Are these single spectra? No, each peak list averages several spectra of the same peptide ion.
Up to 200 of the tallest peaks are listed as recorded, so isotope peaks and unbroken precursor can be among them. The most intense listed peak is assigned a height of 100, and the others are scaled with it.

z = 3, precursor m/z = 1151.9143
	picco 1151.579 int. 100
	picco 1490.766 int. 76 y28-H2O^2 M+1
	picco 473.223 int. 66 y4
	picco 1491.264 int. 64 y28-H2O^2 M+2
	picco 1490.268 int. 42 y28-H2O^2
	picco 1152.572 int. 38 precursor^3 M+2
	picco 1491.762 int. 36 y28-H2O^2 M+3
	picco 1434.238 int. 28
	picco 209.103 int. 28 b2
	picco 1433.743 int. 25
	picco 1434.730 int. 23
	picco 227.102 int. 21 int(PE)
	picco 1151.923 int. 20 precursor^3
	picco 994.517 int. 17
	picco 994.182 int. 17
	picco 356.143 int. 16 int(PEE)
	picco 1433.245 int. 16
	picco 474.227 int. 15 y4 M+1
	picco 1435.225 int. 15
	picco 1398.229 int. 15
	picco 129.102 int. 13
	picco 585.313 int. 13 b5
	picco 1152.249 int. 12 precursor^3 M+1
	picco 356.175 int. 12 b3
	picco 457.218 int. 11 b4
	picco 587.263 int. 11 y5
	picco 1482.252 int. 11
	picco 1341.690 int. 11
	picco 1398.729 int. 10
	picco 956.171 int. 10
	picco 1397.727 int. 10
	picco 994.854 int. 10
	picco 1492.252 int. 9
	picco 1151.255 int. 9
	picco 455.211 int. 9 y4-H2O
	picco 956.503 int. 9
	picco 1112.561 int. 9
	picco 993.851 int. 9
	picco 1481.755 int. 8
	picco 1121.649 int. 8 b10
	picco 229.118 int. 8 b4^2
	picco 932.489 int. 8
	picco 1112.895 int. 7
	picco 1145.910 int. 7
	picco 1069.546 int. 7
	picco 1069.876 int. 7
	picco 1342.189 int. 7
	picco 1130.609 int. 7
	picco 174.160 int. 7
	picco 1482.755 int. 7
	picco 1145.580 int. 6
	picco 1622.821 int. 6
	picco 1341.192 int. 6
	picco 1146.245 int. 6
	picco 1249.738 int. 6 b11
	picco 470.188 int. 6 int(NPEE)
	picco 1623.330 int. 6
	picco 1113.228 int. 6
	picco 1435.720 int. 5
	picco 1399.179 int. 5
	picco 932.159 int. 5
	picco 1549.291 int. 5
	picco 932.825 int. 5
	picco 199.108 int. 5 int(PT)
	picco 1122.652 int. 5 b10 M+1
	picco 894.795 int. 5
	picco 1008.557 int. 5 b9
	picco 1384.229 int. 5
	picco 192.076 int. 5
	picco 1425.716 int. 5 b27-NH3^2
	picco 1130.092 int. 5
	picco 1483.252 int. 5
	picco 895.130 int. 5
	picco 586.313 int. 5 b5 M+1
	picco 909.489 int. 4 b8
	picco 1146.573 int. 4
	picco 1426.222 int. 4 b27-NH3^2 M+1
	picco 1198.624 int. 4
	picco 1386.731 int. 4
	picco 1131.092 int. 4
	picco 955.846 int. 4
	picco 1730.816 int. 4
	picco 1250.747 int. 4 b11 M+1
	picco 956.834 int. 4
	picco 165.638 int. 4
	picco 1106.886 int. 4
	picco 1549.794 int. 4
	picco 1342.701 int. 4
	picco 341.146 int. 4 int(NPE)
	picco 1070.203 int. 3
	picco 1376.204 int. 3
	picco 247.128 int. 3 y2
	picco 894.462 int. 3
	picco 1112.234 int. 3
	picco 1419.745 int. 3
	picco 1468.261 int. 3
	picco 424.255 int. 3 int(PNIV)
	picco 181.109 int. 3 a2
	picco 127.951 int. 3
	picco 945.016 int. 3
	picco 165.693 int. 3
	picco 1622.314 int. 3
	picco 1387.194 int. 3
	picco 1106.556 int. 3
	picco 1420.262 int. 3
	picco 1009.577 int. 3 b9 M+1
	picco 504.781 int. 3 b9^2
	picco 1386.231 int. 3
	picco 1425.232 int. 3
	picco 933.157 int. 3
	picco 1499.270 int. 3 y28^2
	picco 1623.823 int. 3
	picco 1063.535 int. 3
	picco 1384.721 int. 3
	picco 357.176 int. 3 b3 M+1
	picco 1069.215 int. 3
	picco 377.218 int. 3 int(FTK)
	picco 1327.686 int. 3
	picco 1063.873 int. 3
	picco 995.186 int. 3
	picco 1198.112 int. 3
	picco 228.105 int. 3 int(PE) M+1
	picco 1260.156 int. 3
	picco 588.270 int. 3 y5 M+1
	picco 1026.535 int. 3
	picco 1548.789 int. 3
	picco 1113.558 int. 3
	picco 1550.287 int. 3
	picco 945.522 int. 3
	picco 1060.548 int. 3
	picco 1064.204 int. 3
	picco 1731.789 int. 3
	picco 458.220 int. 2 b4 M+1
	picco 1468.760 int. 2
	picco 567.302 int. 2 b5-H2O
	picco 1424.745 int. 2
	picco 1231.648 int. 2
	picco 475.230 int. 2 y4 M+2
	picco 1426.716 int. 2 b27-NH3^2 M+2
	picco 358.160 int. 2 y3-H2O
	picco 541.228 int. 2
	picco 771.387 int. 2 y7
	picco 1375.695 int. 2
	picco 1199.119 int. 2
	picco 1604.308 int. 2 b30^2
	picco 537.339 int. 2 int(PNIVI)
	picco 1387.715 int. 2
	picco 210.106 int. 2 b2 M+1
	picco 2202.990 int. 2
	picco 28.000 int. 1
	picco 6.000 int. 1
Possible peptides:
- AHFTKPNIVIKPN[+0.9840]AN[+0.9840]SRPTGDTTGYLANPEEV [toss-up, 40%]
- AHFTKPNIVIKPNAN[+0.9840]SRPTGDTTGYLAN[+0.9840]PEEV [long shot, 25%]
- AHFTKPNIVIKPN[+0.9840]ANSRPTGDTTGYLAN[+0.9840]PEEV [long shot, 25%]
The peaks do not settle the modification site.
Organism: Escherichia coli

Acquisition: The sample material stems from Escherichia coli. Fragmentation was done with HCD.